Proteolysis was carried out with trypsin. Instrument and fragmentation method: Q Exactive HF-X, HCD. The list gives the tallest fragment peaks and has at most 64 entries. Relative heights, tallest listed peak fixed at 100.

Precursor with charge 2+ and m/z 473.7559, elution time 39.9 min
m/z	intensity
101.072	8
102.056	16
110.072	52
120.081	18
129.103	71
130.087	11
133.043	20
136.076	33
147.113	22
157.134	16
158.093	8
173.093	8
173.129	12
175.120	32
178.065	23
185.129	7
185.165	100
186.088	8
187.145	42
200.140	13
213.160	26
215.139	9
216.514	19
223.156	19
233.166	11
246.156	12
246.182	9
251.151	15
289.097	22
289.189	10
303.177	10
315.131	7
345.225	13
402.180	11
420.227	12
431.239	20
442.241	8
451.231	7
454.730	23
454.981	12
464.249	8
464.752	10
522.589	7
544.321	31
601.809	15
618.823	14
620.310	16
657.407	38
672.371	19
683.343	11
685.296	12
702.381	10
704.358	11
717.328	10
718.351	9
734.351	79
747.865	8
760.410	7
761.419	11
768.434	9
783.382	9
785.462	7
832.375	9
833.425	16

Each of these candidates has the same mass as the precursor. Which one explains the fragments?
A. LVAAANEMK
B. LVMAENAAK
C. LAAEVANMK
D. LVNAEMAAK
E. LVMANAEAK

(D)
Matched b and y ions: 4 for A, 5 for B, 3 for C, 7 for D and 4 for E.

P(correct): 99%
Matched peaks:
- imm(E), 102.06
- y1-H2O, 129.10
- y1-NH3, 130.09
- y1, 147.11
- a2, 185.17
- y2-H2O, 200.14
- b2, 213.16
- y3, 289.19
- int. NAE, 315.13
- y4, 420.23
- precursor-H2O²⁺, 464.75
- y6, 620.31
- y7-NH3, 717.33
- y7, 734.35
- b8-NH3, 783.38
- y8, 833.43